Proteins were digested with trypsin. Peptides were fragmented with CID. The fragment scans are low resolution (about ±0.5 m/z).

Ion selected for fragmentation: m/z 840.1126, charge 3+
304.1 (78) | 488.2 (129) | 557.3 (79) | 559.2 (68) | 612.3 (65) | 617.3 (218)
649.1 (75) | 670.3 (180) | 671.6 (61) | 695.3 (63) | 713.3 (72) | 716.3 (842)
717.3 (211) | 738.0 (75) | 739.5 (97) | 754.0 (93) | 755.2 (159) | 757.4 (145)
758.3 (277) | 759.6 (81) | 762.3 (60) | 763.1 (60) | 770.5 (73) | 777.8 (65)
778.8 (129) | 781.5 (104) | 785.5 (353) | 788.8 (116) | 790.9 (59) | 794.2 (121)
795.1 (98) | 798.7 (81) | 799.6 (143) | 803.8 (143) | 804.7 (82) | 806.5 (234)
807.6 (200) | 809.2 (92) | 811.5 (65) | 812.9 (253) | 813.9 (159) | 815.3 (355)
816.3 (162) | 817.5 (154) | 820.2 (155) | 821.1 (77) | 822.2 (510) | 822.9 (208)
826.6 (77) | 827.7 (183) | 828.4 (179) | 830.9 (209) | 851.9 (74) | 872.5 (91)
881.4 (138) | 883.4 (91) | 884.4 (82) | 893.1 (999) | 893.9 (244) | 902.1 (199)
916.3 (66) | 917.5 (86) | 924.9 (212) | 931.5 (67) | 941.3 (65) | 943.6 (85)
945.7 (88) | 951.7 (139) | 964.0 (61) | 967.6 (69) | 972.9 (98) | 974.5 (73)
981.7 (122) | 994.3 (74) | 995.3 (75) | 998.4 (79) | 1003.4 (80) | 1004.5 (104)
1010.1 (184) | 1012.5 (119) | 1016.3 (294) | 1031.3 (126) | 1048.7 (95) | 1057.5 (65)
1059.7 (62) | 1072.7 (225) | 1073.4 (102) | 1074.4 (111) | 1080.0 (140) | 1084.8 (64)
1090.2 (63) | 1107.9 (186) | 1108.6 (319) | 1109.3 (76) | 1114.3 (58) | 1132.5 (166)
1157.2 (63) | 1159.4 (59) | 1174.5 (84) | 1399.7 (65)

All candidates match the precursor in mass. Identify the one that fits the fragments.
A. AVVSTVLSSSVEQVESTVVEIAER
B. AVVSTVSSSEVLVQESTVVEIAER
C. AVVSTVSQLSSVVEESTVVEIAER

Choose A, AVVSTVLSSSVEQVESTVVEIAER. Matches among the b and y ions: 19 for A, 13 for B and 15 for C.

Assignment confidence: very high, 99%
Assignments: b18-H2O^2 at 893.1, y6 at 716.3, y7 at 815.3, y14-H2O^2 at 785.5, b15^2 at 758.3, b21^2 or y20-H2O^2 at 1072.7, y5 at 617.3, y17^2 at 924.9, y6 M+1 at 717.3, b18^2 at 902.1, b7 at 670.3, y10 at 1132.5, y7 M+1 at 816.3, b8 at 757.4, b19^2 at 951.7, y16^2 at 881.4, y4 at 488.2, y19^2 at 1031.3, y18^2 at 981.7, y14^2 at 794.2, b11-H2O at 1012.5, y16-H2O^2 at 872.5, y22^2 at 1174.5, y9 at 1003.4, b6 at 557.3, y2 at 304.1, b10 at 931.5, b12 at 1159.4